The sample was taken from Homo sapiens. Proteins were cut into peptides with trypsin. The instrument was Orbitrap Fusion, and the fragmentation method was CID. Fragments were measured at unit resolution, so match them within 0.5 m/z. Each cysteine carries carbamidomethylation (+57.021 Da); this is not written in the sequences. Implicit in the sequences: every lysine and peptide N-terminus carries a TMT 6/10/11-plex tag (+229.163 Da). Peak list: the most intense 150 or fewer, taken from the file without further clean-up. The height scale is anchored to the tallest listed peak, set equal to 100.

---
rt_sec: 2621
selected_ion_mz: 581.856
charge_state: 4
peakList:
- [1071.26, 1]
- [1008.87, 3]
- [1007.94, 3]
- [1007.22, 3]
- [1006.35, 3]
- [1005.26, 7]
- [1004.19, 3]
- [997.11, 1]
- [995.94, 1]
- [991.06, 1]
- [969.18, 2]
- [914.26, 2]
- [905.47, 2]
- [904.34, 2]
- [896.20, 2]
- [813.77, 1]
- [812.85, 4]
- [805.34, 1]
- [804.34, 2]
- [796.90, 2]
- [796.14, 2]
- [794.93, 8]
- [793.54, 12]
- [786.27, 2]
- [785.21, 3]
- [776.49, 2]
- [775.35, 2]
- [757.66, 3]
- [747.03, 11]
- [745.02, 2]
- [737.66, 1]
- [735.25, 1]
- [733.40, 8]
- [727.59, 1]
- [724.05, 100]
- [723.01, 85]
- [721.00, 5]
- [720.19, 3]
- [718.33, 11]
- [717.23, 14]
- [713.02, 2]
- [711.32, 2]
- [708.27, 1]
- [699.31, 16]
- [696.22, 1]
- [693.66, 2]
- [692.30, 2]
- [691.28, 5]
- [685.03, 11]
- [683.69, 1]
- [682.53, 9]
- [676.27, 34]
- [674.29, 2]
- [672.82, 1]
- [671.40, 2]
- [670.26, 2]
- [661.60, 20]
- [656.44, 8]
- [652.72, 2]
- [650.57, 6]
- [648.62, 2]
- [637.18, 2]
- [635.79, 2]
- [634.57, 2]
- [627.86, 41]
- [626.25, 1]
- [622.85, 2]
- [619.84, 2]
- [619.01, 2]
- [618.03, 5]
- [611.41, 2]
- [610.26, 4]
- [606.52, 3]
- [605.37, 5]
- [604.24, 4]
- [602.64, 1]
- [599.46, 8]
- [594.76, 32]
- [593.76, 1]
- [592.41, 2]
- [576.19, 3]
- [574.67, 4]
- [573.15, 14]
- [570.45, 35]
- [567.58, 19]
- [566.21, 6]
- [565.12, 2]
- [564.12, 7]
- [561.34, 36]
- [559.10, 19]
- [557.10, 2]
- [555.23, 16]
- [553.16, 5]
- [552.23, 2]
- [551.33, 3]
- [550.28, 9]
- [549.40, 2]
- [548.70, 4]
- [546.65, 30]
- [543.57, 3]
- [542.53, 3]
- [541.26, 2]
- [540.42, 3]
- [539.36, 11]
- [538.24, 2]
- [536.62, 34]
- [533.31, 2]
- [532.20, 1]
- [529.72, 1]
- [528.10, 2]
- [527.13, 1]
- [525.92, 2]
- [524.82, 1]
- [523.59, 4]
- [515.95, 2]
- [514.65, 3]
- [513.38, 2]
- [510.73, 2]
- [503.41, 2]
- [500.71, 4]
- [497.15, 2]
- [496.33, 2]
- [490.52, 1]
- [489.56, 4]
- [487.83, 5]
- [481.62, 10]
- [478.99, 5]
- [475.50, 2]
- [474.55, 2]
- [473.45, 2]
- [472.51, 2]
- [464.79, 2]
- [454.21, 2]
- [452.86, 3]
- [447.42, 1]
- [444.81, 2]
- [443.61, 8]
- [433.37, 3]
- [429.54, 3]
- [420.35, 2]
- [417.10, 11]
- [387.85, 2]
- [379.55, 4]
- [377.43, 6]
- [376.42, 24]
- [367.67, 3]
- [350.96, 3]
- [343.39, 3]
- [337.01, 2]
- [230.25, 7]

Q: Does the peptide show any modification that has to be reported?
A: None.

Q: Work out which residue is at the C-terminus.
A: K (lysine).

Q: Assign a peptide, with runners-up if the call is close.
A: LKGQADYEEVKK [99%]

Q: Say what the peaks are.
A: 343.39 [b1+]; 376.42 [y1+]; 377.43 [y1+ iso1]; 417.10 [y3++]; 481.62 [y4++]; 536.62 [b6++]; 627.86 [y6++]; 661.60 [y11+++]; 682.53 [b8++ or b2-H2O+]; 685.03 [y7++]; 733.40 [y2+]; 747.03 [b9++]; 757.66 [b3+]

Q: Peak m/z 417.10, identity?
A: m/z 417.10 is y3++: the last 3 residues (VKK), charge 2+.

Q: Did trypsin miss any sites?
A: Uncut after K2 and K11; total 2.